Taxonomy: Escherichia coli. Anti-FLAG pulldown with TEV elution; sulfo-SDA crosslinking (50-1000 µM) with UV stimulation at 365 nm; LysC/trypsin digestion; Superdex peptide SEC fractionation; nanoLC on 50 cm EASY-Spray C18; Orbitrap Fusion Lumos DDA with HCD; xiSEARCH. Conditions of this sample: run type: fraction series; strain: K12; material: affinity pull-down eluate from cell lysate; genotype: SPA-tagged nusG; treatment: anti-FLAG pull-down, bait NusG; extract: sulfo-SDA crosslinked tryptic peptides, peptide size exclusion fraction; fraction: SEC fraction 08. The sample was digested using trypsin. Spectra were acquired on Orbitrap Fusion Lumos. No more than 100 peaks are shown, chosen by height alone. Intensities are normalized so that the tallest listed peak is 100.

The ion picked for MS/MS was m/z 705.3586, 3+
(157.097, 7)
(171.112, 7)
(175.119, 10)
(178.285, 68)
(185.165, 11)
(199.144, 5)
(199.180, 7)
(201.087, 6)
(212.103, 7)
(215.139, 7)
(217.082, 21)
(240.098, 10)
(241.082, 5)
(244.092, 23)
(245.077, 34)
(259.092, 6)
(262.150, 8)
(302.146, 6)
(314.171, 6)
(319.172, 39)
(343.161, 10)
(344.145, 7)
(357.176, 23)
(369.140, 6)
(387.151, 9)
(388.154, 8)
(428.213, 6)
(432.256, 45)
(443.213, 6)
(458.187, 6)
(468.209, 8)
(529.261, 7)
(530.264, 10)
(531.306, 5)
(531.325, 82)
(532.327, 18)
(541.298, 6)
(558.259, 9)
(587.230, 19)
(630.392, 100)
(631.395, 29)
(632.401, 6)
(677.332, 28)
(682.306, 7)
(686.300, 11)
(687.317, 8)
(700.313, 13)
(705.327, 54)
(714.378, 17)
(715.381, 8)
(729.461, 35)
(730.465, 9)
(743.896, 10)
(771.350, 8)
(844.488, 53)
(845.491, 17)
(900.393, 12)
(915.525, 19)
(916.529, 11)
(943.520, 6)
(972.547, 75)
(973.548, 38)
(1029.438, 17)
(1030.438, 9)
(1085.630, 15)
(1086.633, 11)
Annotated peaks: 175.119 y1 +R, 262.150 y2 +S, 319.172 y3 +G, 432.256 y4 +I, 531.325 y5 +V, 630.392 y6 +V, 729.461 y7 +V, 844.488 y8 +D, 915.525 y9 +A, 972.547 y10 +G, 1085.630 y11 +L, 245.077 b2 +DE, 344.145 b3 +V, 458.187 b4 +N, 587.230 b5 +E, 700.313 b6 +L, 771.350 b7 +A, 900.393 b8 +E, 1029.438 b9 +E, 302.146 y3-NH3, 682.306 b6-H2O, 217.082 a2, 171.112 int(LG), 199.144 int(VV), 201.087 int(AE), 241.082 int(EE-H2O), 244.092 int(NE), 259.092 int(EE), 314.171 int(ELA), 343.161 int(EVN), 357.176 int(NEL), 428.213 int(NELA), 443.213 int(ELAE), 532.327 y5 13C, 631.395 y6 13C, 632.401 y6 13C2, 730.465 y7 13C, 845.491 y8 13C, 916.529 y9 13C, 973.548 y10 13C, 1030.438 b9 13C, 1086.633 y11 13C
ID: DEVNELAEELGADVVVIGSR
Est. probability: 99%
Alternative assignments: none in contention
Theoretical neutral mass: 2113.0539 Da | Share of listed intensity explained: 73% | Backbone bonds with an ion: 18 of 19 | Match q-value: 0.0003 | From protein: Universal stress protein G (uspG, Q8XBT3) | Order not fixed by the main ion series: D1-E2